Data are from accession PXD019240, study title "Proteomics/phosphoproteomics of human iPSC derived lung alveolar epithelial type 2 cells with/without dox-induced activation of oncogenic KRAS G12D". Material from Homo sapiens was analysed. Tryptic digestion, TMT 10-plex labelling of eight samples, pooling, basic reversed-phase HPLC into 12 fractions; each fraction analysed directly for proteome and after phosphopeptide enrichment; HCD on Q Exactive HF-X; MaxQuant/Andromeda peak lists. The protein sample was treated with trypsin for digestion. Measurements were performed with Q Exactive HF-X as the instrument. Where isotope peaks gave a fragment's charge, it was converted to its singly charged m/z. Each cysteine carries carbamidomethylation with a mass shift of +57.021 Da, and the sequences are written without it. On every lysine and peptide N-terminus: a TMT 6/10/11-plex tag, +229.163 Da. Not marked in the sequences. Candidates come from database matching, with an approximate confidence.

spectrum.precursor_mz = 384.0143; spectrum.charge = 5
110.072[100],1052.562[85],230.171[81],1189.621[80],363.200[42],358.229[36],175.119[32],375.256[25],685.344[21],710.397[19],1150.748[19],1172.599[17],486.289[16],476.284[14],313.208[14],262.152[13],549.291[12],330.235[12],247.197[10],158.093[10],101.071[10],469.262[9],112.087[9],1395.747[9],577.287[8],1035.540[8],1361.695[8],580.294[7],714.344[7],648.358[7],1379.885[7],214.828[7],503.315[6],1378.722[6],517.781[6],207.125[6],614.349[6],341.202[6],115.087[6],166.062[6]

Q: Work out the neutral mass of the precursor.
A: With 1.00728 as the proton mass, (m/z − 1.00728) × 5 = 1915.035 Da.

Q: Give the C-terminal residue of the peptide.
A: Arginine [R].

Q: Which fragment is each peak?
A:
175.12	y1
262.15	y2
363.20	y3
476.28	y4
710.40	y6
1052.56	y9
1189.62	y10
358.23	b1
486.29	b2
614.35	b3
158.09	y1-NH3
1035.54	y9-NH3
517.78	y9-H2O^2+
1172.60	y10-NH3
469.26	b2-NH3
330.24	a1
101.07	Q immonium
110.07	H immonium
112.09	R-NH3 immonium
230.17	intact tag

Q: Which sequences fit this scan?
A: QQQLHGERPHLTSR
ID confidence: 99%

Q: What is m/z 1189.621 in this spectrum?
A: The signal at m/z 1189.621 is annotated y10: the last 10 residues (HGERPHLTSR), charge 1+.

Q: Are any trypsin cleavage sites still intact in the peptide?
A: No missed cleavages.

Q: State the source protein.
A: Coiled-coil domain-containing protein 137 (CCDC137, Q6PK04), residues 269 to 282.

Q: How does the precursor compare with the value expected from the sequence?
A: The m/z calculates to 384.0141, so the error is +0.6 ppm.